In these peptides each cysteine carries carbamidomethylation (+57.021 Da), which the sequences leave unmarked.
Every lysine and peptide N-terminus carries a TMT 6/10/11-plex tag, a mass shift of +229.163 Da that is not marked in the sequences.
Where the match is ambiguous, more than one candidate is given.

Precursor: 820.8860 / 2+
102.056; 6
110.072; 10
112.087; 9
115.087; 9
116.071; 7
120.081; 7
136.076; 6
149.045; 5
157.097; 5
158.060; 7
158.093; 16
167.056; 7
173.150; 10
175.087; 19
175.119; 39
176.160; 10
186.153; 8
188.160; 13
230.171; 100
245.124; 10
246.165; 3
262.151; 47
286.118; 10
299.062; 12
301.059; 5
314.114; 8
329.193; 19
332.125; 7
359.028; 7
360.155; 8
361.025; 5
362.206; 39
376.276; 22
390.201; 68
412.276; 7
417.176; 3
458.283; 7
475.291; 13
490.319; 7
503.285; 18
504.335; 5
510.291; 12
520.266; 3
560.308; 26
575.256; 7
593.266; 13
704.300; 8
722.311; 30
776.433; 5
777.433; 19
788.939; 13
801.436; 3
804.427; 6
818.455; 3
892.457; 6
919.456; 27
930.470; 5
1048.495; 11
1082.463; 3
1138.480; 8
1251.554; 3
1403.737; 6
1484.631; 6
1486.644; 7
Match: CLGPFDEW[+15.9949]ESR
Est. probability: 75%
Close rivals: none close
Assigned peaks: 175.119 (y1+) | 262.151 (y2+) | 593.266 (y4+) | 722.311 (y5+) | 1138.480 (y9+) | 1251.554 (y10+) | 390.201 (b1+) | 503.285 (b2+) | 560.308 (b3+) | 804.427 (b5+) | 919.456 (b6+) | 1048.495 (b7+) | 158.093 (y1-NH3+) | 245.124 (y2-NH3+) | 575.256 (y4-H2O+) | 704.300 (y5-H2O+) | 362.206 (a1+) | 475.291 (a2+) | 776.433 (a5+) | 314.114 (EW[+15.9949]-H2O internal) | 332.125 (EW[+15.9949] internal) | 360.155 (PFD internal) | 417.176 (GPFD internal) | 102.056 (imm. E) | 112.087 (imm. R-NH3) | 120.081 (imm. F) | 230.171 (tag ion)

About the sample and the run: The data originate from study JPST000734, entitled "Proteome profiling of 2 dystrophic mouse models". The sample under study is from Mus musculus. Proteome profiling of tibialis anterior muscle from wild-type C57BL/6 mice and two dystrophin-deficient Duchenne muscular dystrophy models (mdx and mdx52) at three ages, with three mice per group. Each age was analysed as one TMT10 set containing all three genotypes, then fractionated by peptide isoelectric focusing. Conditions of this sample: strain: C57BL/6 background; material: tibialis anterior muscle; health: mixed: healthy and Duchenne muscular dystrophy models; multiplexed genotypes: wild type, mdx, mdx52 (3 mice each); fraction: IEF fraction 25. The protein sample was treated with trypsin for digestion. Instrument = Q Exactive; fragmentation = HCD.